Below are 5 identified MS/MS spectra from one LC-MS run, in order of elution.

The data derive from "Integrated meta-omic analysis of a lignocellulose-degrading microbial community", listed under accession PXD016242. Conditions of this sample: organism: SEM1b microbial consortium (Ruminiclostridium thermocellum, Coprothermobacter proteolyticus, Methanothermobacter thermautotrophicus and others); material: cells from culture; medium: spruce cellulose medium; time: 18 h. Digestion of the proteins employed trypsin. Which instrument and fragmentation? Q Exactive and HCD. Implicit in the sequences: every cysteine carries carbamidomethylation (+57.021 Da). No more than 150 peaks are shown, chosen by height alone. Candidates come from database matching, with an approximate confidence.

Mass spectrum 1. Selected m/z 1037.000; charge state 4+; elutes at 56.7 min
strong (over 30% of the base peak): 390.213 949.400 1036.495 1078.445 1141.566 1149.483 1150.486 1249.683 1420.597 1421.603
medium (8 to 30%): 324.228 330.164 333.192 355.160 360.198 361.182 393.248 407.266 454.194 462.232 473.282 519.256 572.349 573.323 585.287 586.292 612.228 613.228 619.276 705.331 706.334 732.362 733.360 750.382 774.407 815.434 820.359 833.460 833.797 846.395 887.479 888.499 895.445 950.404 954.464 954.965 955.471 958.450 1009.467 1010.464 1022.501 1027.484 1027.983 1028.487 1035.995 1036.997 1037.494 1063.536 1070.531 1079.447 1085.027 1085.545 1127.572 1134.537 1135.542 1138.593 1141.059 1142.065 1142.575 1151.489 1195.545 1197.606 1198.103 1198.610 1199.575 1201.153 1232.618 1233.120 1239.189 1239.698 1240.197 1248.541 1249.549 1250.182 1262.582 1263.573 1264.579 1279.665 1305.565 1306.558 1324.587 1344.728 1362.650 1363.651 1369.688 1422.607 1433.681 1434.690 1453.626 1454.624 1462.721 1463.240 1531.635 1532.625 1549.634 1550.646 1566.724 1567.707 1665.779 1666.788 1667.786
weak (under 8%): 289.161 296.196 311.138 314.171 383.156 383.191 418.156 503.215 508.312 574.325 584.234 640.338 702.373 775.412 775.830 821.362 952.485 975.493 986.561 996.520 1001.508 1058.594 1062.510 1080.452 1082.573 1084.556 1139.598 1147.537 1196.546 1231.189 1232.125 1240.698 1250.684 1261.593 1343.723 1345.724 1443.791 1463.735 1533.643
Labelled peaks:
333.192 y2 +WK
390.213 y3 +G
519.256 y4 +E
705.331 y5 +W
820.359 y6 +D
949.400 y7 +E
1078.445 y8 +E
1149.483 y9 +A
1248.541 y10 +V
1305.565 y11 +G
1420.597 y12 +D
1549.634 y13 +E
619.276 b5
732.362 b6 +I
846.395 b7 +N
1009.467 b8 +Y
1195.545 b9 +W
1324.587 b10 +E
1453.626 b11 +E
1566.724 b12 +L
1665.779 b13 +V
954.464 b15^2 +NK
1141.059 b18^2 +YPI
1197.606 b19^2 +I
1022.501 b26^3
1531.635 y13-H2O
1027.484 b16-NH3^2
1232.125 b20-H2O^2
1036.495 parent^4
324.228 int. PII
330.164 int. SLE
503.215 int. EEMI
706.334 y5 13C
733.360 b6 13C
821.362 y6 13C
950.404 y7 13C
954.965 b15^2 13C
955.471 b15^2 13C2
1010.464 b8 13C
1027.983 b16-NH3^2 13C
1028.487 b16-NH3^2 13C2
1079.447 y8 13C
1080.452 y8 13C2
1141.566 b18^2 13C
1142.065 b18^2 13C2
1142.575 b18^2 13C3
1150.486 y9 13C
1151.489 y9 13C2
1196.546 b9 13C
1198.103 b19^2 13C
1198.610 b19^2 13C2
1232.618 b20-H2O^2 13C
1233.120 b20-H2O^2 13C2
1249.549 y10 13C
1306.558 y11 13C
1421.603 y12 13C
1422.607 y12 13C2
1454.624 b11 13C
1532.625 y13-H2O 13C
1550.646 y13 13C
1666.788 b13 13C
1667.786 b13 13C2
Proposed peptide: TKEEMINYWEELVNKYPIISLEDGVAEEDWEGWK selected as M+2 99%
PTMs: none
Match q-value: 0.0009
Protein: Enolase (eno, A3DBQ5)
Taxon: Acetivibrio thermocellus

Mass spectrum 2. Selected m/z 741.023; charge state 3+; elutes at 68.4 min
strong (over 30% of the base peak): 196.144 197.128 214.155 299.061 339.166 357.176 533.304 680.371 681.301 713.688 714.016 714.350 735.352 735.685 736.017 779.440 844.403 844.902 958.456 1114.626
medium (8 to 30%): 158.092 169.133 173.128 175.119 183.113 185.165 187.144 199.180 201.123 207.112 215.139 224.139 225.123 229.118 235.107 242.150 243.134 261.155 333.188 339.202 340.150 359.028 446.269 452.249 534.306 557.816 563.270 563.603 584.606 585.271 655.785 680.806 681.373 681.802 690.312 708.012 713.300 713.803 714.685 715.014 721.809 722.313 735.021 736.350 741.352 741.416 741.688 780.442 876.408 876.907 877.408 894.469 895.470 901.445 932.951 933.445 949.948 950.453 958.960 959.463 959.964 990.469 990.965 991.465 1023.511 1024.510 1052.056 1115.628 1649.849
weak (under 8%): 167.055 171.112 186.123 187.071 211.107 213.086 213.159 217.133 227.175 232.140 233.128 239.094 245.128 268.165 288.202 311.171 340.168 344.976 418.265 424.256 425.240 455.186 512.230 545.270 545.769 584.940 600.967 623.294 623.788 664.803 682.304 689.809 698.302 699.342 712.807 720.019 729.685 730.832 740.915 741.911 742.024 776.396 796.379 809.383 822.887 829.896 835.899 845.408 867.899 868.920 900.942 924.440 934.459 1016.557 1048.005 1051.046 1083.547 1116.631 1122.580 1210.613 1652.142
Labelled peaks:
175.119 y1 +R
232.140 y2 +G
333.188 y3 +T
446.269 y4 +I
533.304 y5 +S
680.371 y6 +F
779.440 y7 +V
894.469 y8 +D
876.408 y15^2
932.951 y16^2 +L
242.150 b2 +QI
357.176 b3 +D
158.092 y1-NH3
844.403 y15-CH4SO^2
900.942 y16-CH4SO^2
924.440 y16-NH3^2
224.139 b2-H2O
225.123 b2-NH3
339.166 b3-H2O
340.150 b3-NH3
452.249 b4-H2O
214.155 a2
735.021 parent-H2O^3
735.352 parent-NH3^3
340.168 b3-H2O 13C
534.306 y5 13C
681.373 y6 13C
735.685 parent-NH3^3 13C
736.017 parent-NH3^3 13C2
736.350 parent-NH3^3 13C3
780.442 y7 13C
844.902 y15-CH4SO^2 13C
845.408 y15-CH4SO^2 13C2
876.907 y15^2 13C
877.408 y15^2 13C2
895.470 y8 13C
901.445 y16-CH4SO^2 13C
933.445 y16^2 13C
Proposed peptide: QIDLPFLM[Oxidation]SVEDVFSITGR, carrying a calcium ion in place of two protons (+37.947 Da) at an undetermined site 90%
Protein: Elongation factor Tu (tuf, L7VVM9)
Taxon: Thermoclostridium stercorarium

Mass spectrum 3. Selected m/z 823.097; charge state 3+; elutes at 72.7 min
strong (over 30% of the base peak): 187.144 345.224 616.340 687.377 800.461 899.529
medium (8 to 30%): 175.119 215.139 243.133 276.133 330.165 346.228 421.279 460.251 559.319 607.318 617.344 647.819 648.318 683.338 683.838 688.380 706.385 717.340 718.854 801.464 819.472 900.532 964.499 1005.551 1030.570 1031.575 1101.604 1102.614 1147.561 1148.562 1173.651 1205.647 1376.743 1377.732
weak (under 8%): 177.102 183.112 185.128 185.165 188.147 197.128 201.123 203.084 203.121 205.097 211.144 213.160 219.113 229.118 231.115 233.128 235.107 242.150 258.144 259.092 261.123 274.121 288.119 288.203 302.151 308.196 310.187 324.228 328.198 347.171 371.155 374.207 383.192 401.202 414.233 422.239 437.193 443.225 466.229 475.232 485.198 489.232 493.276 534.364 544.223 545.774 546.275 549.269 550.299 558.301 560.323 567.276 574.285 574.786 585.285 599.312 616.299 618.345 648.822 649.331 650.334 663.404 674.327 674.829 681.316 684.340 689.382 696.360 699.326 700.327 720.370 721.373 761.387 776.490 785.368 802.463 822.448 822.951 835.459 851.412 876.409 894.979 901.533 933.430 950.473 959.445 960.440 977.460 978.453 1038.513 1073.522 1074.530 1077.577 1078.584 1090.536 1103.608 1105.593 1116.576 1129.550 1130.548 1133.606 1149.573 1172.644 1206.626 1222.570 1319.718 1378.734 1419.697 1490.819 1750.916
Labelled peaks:
175.119 y1 +R
288.203 y2 +I
345.224 y3 +G
460.251 y4 +D
559.319 y5 +V
616.340 y6 +G
687.377 y7 +A
800.461 y8 +L
899.529 y9 +V
1030.570 y10 +M
1101.604 y11 +A
1172.644 y12 +A
1319.718 y13 +F
1376.743 y14 +G
215.139 b2 +TI
330.165 b3 +D
401.202 b4 +A
717.340 b7 +TTN
977.460 b9 +PY
1090.536 b10 +L
1147.561 b11 +G
328.198 y3-NH3
443.225 y4-NH3
599.312 y6-NH3
197.128 b2-H2O
383.192 b4-H2O
585.285 b6-H2O
699.326 b7-H2O
959.445 b9-H2O
1073.522 b10-NH3
1129.550 b11-H2O
187.144 a2
177.102 int. GF-CO
185.128 int. LA
185.165 int. VL-CO
201.123 int. ID-CO
203.084 int. AM
203.121 int. MV-CO
205.097 int. GF
213.160 int. VL
219.113 int. FA
229.118 int. ID
231.115 int. MV
233.128 int. PY-CO
242.150 int. LAG
261.123 int. PY
274.121 int. AAM
276.133 int. GFA
288.119 int. DAT
302.151 int. AMV
347.171 int. GFAA
374.207 int. PYL
649.331 int. PYLGFA
188.147 a2 13C
346.228 y3 13C
560.323 y5 13C
617.344 y6 13C
618.345 y6 13C2
650.334 int. PYLGFA 13C
688.380 y7 13C
689.382 y7 13C2
700.327 b7-H2O 13C
801.464 y8 13C
802.463 y8 13C2
900.532 y9 13C
901.533 y9 13C2
960.440 b9-H2O 13C
1031.575 y10 13C
1074.530 b10-NH3 13C
1102.614 y11 13C
1103.608 y11 13C2
1130.548 b11-H2O 13C
1148.562 b11 13C
1149.573 b11 13C2
1173.651 y12 13C
Proposed peptide: TIDATTNPYLGFAAMVLAGVDGIR selected as M+1 99%
PTMs: none
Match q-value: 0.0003
Protein: Glutamine synthetase, glutamate--ammonia ligase (glnA, B5Y9Y6)
Taxon: Coprothermobacter proteolyticus

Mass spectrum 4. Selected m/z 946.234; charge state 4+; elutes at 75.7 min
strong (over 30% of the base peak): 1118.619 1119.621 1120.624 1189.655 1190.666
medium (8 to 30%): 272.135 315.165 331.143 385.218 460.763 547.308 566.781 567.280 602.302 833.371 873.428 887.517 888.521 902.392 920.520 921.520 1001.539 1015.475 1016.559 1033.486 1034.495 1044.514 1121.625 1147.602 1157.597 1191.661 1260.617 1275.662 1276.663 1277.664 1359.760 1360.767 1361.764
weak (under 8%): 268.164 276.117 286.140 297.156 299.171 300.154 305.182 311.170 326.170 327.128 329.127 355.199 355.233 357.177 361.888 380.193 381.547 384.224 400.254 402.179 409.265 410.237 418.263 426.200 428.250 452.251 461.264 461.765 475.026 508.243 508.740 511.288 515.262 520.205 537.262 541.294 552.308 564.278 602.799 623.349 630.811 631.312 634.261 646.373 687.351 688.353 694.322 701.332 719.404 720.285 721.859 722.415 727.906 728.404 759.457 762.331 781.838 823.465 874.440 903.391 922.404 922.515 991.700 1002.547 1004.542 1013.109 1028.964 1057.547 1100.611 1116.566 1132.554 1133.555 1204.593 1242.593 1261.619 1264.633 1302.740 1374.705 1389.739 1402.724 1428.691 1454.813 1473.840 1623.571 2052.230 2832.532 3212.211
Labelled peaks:
552.308 y4
623.349 y5 +A
722.415 y6 +V
823.465 y7 +T
920.520 y8 +P
460.763 y8^2
511.288 y9^2 +T
1118.619 y10 +P
1189.655 y11 +A
1302.740 y12 +I
1359.760 y13 +G
520.205 b5
762.331 b7 +LE
833.371 b8 +A
1033.486 b10 +SL
1132.554 b11 +V
1260.617 b13 +AG
452.251 y8-NH3^2
1004.542 y9-NH3
1100.611 y10-H2O
902.392 b9-H2O
1015.475 b10-H2O
1242.593 b13-H2O
300.154 int. AEV
315.165 int. SVGA
331.143 int. GLC
355.233 int. LGIA
357.177 int. VGAE
402.179 int. AGLC
461.264 y8^2 13C
461.765 y8^2 13C2
903.391 b9-H2O 13C
921.520 y8 13C
1034.495 b10 13C
1119.621 y10 13C
1120.624 y10 13C2
1121.625 y10 13C3
1133.555 b11 13C
1190.666 y11 13C
1191.661 y11 13C2
1261.619 b13 13C
1360.767 y13 13C
1361.764 y13 13C2
Proposed peptide: ISGDM[Oxidation]LEASLVAGLCSVGAEVACLGIAPTPTVAYLTR selected as M+3 90%
PTMs: oxidation on M5
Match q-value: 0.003
Protein: Phosphoglucosamine mutase (glmM, A3DEL6)
Taxon: Acetivibrio thermocellus

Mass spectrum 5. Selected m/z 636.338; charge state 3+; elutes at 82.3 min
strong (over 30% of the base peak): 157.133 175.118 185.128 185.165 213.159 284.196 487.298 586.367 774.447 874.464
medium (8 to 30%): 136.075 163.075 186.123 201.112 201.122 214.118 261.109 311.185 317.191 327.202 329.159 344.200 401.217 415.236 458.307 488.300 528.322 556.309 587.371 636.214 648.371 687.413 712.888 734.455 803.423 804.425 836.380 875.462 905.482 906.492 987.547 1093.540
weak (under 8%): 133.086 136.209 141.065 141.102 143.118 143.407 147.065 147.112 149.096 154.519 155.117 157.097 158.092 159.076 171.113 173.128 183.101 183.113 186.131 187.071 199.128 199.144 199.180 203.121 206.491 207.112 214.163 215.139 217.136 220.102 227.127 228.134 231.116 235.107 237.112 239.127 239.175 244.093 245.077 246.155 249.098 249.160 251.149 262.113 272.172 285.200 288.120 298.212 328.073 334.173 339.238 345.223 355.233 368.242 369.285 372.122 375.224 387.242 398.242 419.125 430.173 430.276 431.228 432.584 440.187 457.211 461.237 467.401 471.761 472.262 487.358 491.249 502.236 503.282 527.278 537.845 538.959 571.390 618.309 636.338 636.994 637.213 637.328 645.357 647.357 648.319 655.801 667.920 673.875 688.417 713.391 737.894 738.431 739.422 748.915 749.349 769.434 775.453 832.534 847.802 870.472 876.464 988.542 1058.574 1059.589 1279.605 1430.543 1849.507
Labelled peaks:
175.118 y1 +R
246.155 y2 +A
317.191 y3 +A
430.276 y4 +I
487.298 y5 +G
586.367 y6 +V
687.413 y7 +T
774.447 y8 +S
905.482 y9 +M
1093.540 y11 +GM
1279.605 y13 +GE
185.128 b2 +AL
284.196 b3 +V
415.236 b4 +M
528.322 b5 +I
870.472 b9
158.092 y1-NH3
157.133 a2
387.242 a4
143.118 int. GI-CO
157.097 int. VG
159.076 int. GE-CO
171.113 int. GI
173.128 int. TV-CO
183.113 int. TV-H2O
185.165 int. LV-CO
187.071 int. GE
201.122 int. TV
203.121 int. VM-CO
213.159 int. LV
231.116 int. VM
244.093 int. GEG
344.200 int. LVM
186.131 b2 13C
214.163 int. LV 13C
285.200 b3 13C
488.300 y5 13C
587.371 y6 13C
688.417 y7 13C
775.453 y8 13C
906.492 y9 13C
Proposed peptide: ALVMIVGEGMMSTVGIAAR selected as M+1 99%
PTMs: none
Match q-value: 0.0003
Protein: Aspartokinase (Cthe_1375, A3DF78)
Taxon: Acetivibrio thermocellus